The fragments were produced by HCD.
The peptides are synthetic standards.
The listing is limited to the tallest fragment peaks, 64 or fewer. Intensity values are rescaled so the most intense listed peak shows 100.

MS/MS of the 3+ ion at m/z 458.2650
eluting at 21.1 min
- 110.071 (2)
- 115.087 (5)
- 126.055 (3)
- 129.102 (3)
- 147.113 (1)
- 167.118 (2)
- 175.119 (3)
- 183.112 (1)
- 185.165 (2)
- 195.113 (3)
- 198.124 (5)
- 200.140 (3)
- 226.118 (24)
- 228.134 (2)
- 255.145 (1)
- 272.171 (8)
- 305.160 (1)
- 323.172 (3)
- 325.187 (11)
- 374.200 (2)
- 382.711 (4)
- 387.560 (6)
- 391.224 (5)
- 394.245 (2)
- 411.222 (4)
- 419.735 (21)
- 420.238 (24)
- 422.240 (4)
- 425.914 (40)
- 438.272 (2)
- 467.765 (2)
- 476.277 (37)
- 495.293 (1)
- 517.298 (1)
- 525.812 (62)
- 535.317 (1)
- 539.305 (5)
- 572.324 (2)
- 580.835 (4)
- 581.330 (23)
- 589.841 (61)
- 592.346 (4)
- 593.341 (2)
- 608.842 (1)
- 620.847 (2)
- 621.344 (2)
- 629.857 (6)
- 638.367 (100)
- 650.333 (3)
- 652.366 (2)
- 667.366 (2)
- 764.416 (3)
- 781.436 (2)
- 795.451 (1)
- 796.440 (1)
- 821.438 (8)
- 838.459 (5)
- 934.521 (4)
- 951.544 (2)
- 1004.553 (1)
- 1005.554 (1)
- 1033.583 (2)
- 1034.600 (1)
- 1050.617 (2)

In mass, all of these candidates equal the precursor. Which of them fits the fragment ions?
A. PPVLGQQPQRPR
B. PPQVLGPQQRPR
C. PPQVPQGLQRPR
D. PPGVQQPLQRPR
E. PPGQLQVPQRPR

B fits best. b and y ions matched: 8 for A, 16 for B, 11 for C, 5 for D and 6 for E.

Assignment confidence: 0.99
Identified fragments: {"175.119": "y1", "272.171": "y2", "781.436": "y6", "391.224": "y6(2+)", "838.459": "y7", "419.735": "y7(2+)", "951.544": "y8", "476.277": "y8(2+)", "1050.617": "y9", "525.812": "y9(2+)", "589.841": "y10(2+)", "638.367": "y11(2+)", "425.914": "y11(3+)", "195.113": "b2", "323.172": "b3", "422.240": "b4", "592.346": "b6", "255.145": "y2-17", "539.305": "y4-17", "667.366": "y5-17", "764.416": "y6-17", "382.711": "y6-17(2+)", "821.438": "y7-17", "411.222": "y7-17(2+)", "934.521": "y8-17", "467.765": "y8-17(2+)", "1033.583": "y9-17", "517.298": "y9-17(2+)", "581.330": "y10-17(2+)", "629.857": "y11-17(2+)", "305.160": "b3-18", "167.118": "a2", "394.245": "a4", "198.124": "internal-PQ-28", "200.140": "internal-QV-28", "226.118": "internal-PQ", "228.134": "internal-QV", "325.187": "internal-PQV", "438.272": "internal-PQVL", "495.293": "internal-PQVLG"}